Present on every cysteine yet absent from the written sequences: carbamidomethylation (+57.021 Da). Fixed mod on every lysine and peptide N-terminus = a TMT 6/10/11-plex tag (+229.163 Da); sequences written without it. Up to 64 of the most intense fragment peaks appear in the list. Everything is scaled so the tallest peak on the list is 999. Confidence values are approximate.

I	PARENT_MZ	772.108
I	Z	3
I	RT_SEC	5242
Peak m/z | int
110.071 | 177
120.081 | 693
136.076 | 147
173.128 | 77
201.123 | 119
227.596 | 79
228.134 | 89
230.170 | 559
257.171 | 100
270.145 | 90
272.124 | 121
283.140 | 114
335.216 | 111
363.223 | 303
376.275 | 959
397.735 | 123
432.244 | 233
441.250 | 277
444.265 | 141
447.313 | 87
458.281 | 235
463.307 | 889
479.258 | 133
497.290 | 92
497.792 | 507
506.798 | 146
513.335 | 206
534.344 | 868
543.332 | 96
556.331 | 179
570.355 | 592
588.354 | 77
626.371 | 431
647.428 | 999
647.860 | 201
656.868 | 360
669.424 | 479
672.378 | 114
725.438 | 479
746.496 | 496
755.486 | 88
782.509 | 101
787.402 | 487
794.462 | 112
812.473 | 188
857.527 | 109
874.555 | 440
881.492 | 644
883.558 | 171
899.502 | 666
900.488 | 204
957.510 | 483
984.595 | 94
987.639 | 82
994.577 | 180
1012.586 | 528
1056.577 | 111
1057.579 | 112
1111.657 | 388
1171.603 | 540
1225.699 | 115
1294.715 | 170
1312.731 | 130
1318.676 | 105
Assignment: VDVEDLGVDFLTIVGHK 0.99
Mods: only the fixed ones
Molecular formula: C100[13C]8H174N22[15N]2O31
Calculated monoisotopic mass: 2313.2986 Da
Backbone bonds with an ion: 15 of 16
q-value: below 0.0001
Protein match: Selenocysteine lyase (Scly, Q9JLI6)
Stretches of unproven order: V1-D2
Fragment assignments:
ion	m/z
y1	376.275
y2	513.335
y2^2	257.171
y3	570.355
y4	669.424
y4^2	335.216
y5	782.509
y6	883.558
b2	444.265
b3	543.332
b4	672.378
b5	787.402
b6	900.488
b7	957.510
b8	1056.577
b9	1171.603
b10	1318.676
GVD internal	272.124
imm H	110.071
imm F	120.081
intact tag	230.170
b8 iso1	1057.579

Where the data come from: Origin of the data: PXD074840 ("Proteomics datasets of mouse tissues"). Derived from Mus musculus. Sample conditions: strain: C57BL/6N; sex: male and female mixed in TMT set. Digestion was done with trypsin. MS/MS on Orbitrap Exploris 240, fragmentation by HCD.